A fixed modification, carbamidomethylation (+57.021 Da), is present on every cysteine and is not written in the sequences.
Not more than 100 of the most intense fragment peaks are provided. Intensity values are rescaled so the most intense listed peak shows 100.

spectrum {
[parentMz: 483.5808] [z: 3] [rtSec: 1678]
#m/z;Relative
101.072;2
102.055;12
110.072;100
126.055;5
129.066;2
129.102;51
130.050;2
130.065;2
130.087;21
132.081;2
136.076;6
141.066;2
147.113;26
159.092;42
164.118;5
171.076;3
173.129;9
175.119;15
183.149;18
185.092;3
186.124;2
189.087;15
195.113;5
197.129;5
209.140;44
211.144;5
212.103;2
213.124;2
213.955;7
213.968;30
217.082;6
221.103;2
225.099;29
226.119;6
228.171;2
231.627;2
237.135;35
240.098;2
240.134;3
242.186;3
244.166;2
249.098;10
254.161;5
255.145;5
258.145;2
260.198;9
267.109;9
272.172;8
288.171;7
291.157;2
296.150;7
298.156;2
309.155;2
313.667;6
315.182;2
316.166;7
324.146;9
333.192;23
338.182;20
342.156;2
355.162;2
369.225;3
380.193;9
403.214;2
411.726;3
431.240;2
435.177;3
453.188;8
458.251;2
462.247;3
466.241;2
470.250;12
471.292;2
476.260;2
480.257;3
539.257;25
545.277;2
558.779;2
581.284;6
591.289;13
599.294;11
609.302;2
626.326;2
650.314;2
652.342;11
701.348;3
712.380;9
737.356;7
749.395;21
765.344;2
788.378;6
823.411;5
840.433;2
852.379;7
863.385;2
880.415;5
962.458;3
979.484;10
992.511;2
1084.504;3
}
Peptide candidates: {"HVKDEQIEHWK": 0.99}
Precursor error: -0.2 ppm
Share of listed intensity explained: 57%
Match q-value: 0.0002
Order not shown by the fragments: H1-V2
Fragment matches: 101.072 -> immonium Q, 102.055 -> immonium E, 110.072 -> immonium H, 129.102 -> y1-H2O, 130.087 -> y1-NH3, 147.113 -> y1, 159.092 -> immonium W, 209.140 -> a2, 228.171 -> int(VK), 231.627 -> b4-H2O^2+, 237.135 -> b2, 249.098 -> int(EH-H2O), 267.109 -> int(EH), 296.150 -> b5-H2O^2+, 315.182 -> y2-H2O, 316.166 -> y2-NH3, 324.146 -> int(HW), 333.192 -> y2, 380.193 -> int(IEH), 435.177 -> int(EHW-H2O), 453.188 -> int(EHW), 462.247 -> b4-H2O, 470.250 -> y3, 480.257 -> b4, 558.779 -> b9^2+, 581.284 -> y4-H2O, 591.289 -> b5-H2O, 599.294 -> y4, 609.302 -> b5, 712.380 -> y5, 737.356 -> b6, 823.411 -> y6-NH3, 840.433 -> y6, 962.458 -> b8-NH3, 979.484 -> b8, 1084.504 -> y8

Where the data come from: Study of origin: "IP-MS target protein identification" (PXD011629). Sample conditions: material: SDS-PAGE gel band of immunoprecipitate; treatment: immunoprecipitation with monoclonal antibody; extract: antibody pull-down, in-gel digest. Peptides were generated by digestion with trypsin. Fragmented using HCD.